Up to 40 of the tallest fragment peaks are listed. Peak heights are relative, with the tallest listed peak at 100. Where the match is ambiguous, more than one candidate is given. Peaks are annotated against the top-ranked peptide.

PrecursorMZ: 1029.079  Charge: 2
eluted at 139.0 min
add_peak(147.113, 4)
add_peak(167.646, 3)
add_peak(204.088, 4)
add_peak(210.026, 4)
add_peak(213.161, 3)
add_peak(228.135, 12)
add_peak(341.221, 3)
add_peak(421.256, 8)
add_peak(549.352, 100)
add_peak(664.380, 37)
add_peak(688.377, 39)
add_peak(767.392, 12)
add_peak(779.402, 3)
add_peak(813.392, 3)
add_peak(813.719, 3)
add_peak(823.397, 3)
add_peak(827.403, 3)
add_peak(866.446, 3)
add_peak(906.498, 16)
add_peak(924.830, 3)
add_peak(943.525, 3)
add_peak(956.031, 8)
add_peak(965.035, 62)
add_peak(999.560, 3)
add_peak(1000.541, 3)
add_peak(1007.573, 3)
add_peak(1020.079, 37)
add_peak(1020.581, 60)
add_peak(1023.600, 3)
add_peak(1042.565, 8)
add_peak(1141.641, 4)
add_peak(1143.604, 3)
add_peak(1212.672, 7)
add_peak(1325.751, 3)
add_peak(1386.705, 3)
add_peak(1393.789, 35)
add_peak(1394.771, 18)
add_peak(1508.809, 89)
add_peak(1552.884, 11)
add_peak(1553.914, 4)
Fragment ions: y1 (147.113); y4 (549.352); y5 (664.380); y6 (779.402); y12^2 (688.377); b2 (213.161); b9 (1023.600); b13 (1393.789); b14 (1508.809); b16^2 (906.498); b17^2 (956.031); parent-H2O^2 (1020.079); parent-NH3^2 (1020.581); int VLQ (341.221)
Likeliest peptide: IVLQIDNARLAADDFRVK
Confidence: very strong
Modifications: none; Elemental formula: C91H153N27O27; Share of listed intensity explained: 69%; Bond coverage: 8 of 17; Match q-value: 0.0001; Source protein: Keratin, type I cytoskeletal 18 (Krt18, P05784); Residues: 143-160; Organism: Mus musculus; Order not fixed by the main ion series: I1-V2, L3-D6, N7-R9, L10-A12, F15-R16

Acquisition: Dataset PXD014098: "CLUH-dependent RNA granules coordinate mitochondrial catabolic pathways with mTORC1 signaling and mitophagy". In terms of species, the sample is from Mus musculus. The protease used was trypsin. Acquisition: HCD on Q Exactive.